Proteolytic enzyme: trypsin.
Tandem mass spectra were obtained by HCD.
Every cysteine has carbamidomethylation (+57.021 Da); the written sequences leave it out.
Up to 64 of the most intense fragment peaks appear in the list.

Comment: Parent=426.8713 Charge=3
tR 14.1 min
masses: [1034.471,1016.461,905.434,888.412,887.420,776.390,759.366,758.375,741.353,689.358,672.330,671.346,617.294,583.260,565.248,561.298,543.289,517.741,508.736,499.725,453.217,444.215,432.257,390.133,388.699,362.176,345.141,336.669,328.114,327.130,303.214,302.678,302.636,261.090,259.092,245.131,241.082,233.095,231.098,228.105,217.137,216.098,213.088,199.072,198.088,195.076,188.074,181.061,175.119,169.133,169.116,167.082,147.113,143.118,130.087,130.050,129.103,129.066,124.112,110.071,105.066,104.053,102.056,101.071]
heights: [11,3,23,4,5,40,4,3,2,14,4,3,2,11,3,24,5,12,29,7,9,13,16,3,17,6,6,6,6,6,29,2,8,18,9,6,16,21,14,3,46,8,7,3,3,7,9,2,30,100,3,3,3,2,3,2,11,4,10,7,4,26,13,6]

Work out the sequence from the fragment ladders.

A precursor at m/z 426.8713 with charge 3+ means a neutral mass of 1277.592 Da.

Stepping through the y ions from the C-terminus, beginning from water plus a proton (19.018):
y1 175.119: +156.101 = R
y2 303.214: +128.095 = K
y3 432.257: +129.043 = E
y4 561.298: +129.041 = E
y5 689.358: +128.060 = Q
y6 776.390: +87.032 = S
y7 905.434: +129.044 = E
y8 1034.471: +129.037 = E
From the last y ion to the intact peptide (MH+): 244.13 = tentatively F + P, or L/I + M, order unknown

Together the steps give <gap 244.13>EESQEEKR, with each open stretch written as its mass.

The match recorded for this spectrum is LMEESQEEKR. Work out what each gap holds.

244.13 Da is LM, whose residues add up to 244.125.
The whole peptide comes to 1277.592 Da, against 1277.592 measured.

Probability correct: 0.99
Fragment annotation: y1 at 175.119, y2 at 303.214, y3 at 432.257, y4 at 561.298, y5 at 689.358, y6 at 776.390, y6 2+ at 388.699, y7 at 905.434, y7 2+ at 453.217, y8 at 1034.471, y8 2+ at 517.741, y9 2+ at 583.260, b2 at 245.131, y4-H2O at 543.289, y5-H2O at 671.346, y5-NH3 at 672.330, y5-NH3 2+ at 336.669, y6-H2O at 758.375, y6-NH3 at 759.366, y7-H2O at 887.420, y7-NH3 at 888.412, y7-H2O 2+ at 444.215, y8-H2O at 1016.461, y8-H2O 2+ at 508.736, a2 at 217.137, SQ-H2O internal at 198.088, SQ internal at 216.098, EE-CO internal at 231.098, ME-CO internal at 233.095, EE-H2O internal at 241.082, EE internal at 259.092, ME internal at 261.090, ESQ-H2O internal at 327.130, ESQ internal at 345.141, MEE internal at 390.133, imm(Q) at 101.071, imm(E) at 102.056, imm(M) at 104.053